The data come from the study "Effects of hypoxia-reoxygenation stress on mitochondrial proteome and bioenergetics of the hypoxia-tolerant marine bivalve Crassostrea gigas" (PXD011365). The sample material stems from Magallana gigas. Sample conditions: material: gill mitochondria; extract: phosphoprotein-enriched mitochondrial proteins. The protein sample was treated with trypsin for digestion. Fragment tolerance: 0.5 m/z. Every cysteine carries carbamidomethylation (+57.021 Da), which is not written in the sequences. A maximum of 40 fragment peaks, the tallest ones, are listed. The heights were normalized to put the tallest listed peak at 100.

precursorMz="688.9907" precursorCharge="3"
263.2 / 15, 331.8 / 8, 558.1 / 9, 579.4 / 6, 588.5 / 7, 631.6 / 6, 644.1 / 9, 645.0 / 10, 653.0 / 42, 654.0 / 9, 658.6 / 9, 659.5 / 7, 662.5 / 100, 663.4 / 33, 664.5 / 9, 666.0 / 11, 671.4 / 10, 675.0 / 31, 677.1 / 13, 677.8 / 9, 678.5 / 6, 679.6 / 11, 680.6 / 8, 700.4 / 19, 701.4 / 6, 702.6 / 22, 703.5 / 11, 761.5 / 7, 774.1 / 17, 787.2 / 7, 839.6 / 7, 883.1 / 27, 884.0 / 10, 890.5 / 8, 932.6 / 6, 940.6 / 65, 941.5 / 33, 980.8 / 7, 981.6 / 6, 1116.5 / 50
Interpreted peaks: 662.5 y5; 331.8 y5(2+); 761.5 y6; 890.5 y7; 558.1 y9(2+); 700.4 y11(2+); 774.1 y12(2+); 839.6 y13(2+); 883.1 y14(2+); 940.6 y15(2+); 666.0 b6; 588.5 b10(2+); 653.0 b11(2+); 702.6 b12(2+); 579.4 b10-H2O(2+); 663.4 y5 13C
Best hit: NADSMFHFPQEVPNYLR
Confidence: very strong, 99%
Calculated monoisotopic mass: 2063.9523 Da; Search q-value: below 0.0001; Order taken from the database: N1-A2, H7-F8, P9-Q10, P13-R17